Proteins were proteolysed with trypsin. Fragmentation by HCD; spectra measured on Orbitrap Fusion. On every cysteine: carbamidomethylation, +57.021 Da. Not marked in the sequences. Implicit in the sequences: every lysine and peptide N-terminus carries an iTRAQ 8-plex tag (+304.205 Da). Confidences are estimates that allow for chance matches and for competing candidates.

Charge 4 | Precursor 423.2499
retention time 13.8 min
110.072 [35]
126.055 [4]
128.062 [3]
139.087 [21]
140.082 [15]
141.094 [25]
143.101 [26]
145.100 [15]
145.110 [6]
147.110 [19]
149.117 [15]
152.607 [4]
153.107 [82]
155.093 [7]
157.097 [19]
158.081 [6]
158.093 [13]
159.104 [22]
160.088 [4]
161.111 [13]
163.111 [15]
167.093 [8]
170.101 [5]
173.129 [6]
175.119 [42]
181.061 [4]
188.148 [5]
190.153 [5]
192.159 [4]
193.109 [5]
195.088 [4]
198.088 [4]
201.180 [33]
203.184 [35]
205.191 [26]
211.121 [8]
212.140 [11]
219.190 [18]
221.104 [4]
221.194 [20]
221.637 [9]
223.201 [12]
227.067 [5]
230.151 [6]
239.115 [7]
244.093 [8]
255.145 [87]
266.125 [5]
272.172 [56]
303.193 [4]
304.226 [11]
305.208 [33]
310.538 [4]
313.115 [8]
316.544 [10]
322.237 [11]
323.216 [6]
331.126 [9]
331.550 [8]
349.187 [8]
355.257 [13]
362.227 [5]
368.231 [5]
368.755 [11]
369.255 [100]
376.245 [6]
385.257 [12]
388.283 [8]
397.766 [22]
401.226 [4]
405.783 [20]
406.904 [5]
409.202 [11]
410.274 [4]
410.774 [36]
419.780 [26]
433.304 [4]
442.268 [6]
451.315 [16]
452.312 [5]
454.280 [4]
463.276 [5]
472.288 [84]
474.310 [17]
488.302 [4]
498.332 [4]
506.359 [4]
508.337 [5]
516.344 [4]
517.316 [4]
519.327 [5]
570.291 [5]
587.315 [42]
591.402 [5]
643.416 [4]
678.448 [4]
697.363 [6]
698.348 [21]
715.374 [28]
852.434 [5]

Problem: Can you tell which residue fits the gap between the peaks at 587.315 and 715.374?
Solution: The peaks are 128.059 apart, matching glutamine (Q) with residue mass 128.059.

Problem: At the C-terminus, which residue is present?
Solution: Residue: arginine (R).

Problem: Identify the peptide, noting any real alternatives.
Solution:
1. KTHQDSLPR | almost certain

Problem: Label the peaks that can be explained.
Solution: H immonium 110.072, y1-NH3 158.093, y1 175.119, int TH-CO 211.121, int TH-H2O 221.104, int TH 239.115, int QD 244.093, y2-NH3 255.145, int HQ 266.125, y2 272.172, int QDS-H2O 313.115, int QDS 331.126, y6-H2O^2 349.187, y3-NH3 368.231, y3 385.257, b5^3 406.904, b2^2 419.780, y4-H2O 454.280, y4 472.288, y5-NH3 570.291, y5 587.315, y6-H2O 697.363, y6-NH3 698.348, y6 715.374, y7 852.434

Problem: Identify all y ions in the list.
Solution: y1, y2, y3, y4, y5, y6 and y7.